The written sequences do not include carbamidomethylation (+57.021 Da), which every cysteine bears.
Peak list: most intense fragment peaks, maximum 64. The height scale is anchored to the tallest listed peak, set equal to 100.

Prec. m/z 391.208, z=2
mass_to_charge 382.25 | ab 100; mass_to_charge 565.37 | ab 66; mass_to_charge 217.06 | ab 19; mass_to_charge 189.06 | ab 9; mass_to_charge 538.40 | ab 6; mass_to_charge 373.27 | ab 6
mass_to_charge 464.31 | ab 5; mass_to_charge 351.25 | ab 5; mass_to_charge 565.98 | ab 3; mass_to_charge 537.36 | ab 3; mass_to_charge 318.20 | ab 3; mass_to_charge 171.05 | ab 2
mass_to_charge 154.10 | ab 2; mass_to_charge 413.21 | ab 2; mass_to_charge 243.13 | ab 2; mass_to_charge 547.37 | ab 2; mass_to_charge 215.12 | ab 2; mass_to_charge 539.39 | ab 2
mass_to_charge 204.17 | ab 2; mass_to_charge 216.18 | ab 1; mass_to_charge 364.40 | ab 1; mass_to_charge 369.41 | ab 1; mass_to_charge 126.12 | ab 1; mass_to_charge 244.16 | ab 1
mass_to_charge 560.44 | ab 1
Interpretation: SETIFGK, firm, 99%
PTMs: none
Formula: C35H56N8O12
Share of listed intensity explained: 85%
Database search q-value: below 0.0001
Species: Staphylococcus aureus
Peak annotations:
y2 204.17
y3 351.25
y4 464.31
y5 565.37
b2 217.06
b3 318.20
a2 189.06
precursor-18^2 382.25

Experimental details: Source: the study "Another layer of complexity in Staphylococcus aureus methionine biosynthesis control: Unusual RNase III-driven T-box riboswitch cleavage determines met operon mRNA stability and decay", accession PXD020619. Sample from Staphylococcus aureus subsp. aureus str. Newman. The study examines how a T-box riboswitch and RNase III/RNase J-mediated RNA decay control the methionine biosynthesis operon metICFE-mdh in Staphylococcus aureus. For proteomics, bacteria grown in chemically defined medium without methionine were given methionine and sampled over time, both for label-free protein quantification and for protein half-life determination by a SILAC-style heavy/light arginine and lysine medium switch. Proteolysis: trypsin. Tandem mass spectra were obtained by CID. MS2 resolution: low (0.5 m/z tolerance).